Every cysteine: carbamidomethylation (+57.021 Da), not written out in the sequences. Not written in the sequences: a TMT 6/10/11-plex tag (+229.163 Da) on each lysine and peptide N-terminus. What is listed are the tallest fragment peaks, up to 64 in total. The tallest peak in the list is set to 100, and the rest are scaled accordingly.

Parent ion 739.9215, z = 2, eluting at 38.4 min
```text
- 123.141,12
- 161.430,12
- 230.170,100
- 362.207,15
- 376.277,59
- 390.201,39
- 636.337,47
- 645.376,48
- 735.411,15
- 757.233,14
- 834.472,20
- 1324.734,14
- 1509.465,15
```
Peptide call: CVFVVGPDK, 99%
Mods: only the fixed ones
Chemical formula: C62[13C]8H113N13[15N]2O17S
Precursor error: -5.7 ppm
Cleavages seen: 5 of 8
Protein match: Peroxiredoxin-6 (prdx6, Q6PBK9)
Position in protein: 132-140
Protein's organism: Danio rerio
Neutral mass: 1477.828 Da
Interpreted peaks:
```text
- 123.141,12 n/a
- 161.430,12 n/a
- 230.170,100 tag ion
- 362.207,15 a1
- 376.277,59 y1
- 390.201,39 b1
- 636.337,47 b3
- 645.376,48 y4
- 735.411,15 b4
- 757.233,14 n/a
- 834.472,20 b5
- 1324.734,14 n/a
- 1509.465,15 n/a
```

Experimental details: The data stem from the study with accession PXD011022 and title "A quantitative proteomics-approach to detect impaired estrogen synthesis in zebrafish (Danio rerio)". The material is from Danio rerio. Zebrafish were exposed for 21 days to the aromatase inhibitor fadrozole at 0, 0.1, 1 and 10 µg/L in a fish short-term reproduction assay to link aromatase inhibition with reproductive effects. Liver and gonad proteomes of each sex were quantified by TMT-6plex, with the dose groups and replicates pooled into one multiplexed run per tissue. Conditions of this sample: material: testis; time: 21 days exposure. Proteolysis: trypsin. Spectra from Q Exactive.